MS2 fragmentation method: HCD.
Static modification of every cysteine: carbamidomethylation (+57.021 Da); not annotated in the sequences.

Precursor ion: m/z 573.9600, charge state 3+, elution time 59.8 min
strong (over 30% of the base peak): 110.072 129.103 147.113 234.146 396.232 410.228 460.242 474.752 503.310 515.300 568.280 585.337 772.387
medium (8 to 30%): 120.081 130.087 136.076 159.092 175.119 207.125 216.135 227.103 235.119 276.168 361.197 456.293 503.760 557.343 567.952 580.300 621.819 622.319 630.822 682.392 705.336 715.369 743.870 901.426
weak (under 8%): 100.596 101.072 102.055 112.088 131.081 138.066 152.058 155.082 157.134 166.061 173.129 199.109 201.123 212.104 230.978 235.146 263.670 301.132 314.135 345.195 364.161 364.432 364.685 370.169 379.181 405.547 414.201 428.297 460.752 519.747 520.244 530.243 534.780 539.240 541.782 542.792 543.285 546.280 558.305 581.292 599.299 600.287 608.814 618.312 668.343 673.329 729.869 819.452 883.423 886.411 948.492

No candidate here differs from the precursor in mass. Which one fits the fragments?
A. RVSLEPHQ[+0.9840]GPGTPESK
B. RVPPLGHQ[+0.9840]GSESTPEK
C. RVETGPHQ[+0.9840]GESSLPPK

Option A: RVSLEPHQ[+0.9840]GPGTPESK. Matches (b and y ions) = 19 for A, 2 for B and 3 for C.

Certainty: 99%
Fragment matches: {"b5": 585.337, "immonium H": 110.072, "y2": 234.146, "y1-18": 129.103, "b7^2": 410.228, "y1": 147.113, "y11^2": 568.280, "b8^2": 474.752, "y8": 772.387, "y4": 460.242, "b14^2": 743.870, "b12-18^2 iso1": 622.319, "y1-17": 130.087, "b12-18^2": 621.819, "b6": 682.392, "int PH": 235.119, "y9": 901.426, "int PH-28": 207.125, "precursor-18^3": 567.952, "y2-18": 216.135, "y7": 715.369, "a5": 557.343, "b12^2": 630.822, "b11^2": 580.300, "b4": 456.293, "int EP": 227.103, "int TP": 199.109, "y9-18": 883.423, "a4": 428.297, "y10^2 iso1": 520.244, "b7": 819.452, "immonium R-17": 112.088, "y10^2": 519.747, "b8": 948.492, "int EPH": 364.161, "int PES": 314.135, "immonium E": 102.055, "int SL-28": 173.129, "int SL": 201.123, "int GP": 155.082, "y6": 618.312, "int GPG": 212.104, "y5-18": 543.285}